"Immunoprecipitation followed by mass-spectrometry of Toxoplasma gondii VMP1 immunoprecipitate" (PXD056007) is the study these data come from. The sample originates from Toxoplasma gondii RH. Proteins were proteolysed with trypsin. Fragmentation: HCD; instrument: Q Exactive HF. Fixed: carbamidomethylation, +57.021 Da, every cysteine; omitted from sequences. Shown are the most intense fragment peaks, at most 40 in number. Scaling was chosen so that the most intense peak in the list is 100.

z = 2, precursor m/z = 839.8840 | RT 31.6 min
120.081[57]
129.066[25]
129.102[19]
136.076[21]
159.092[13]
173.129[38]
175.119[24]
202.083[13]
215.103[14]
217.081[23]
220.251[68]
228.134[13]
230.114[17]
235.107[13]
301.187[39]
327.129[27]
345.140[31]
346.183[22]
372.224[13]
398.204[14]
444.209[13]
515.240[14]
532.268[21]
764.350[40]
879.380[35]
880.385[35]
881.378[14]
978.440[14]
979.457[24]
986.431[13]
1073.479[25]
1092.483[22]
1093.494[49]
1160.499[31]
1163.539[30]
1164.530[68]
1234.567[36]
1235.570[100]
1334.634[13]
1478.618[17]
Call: GATDVAANVDTMWGNR picked at isotope +1
Confidence: 90%
Modified residues: none; Formula: C69H108N22O25S; Theoretical neutral mass: 1676.7577 Da; Share of listed intensity explained: 51%; Protein: Alpha-galactosidase (BN1205_058220, B9QIJ3); Protein positions: 385-400; Organism: Toxoplasma gondii; Precursor neutral mass: 1677.753 Da (M+1 peak)
Fragment ions:
1235.570,y11 isotope
1093.494,y9 isotope
764.350,y6
1234.567,y11
880.385,y7 isotope
879.380,y7
345.140,b4
1163.539,y10
327.129,b4-H2O
129.066,b2
175.119,y1
1092.483,y9
346.183,y3
532.268,y4
230.114,b3
978.440,y8
515.240,b6
159.092,immonium W
444.209,b5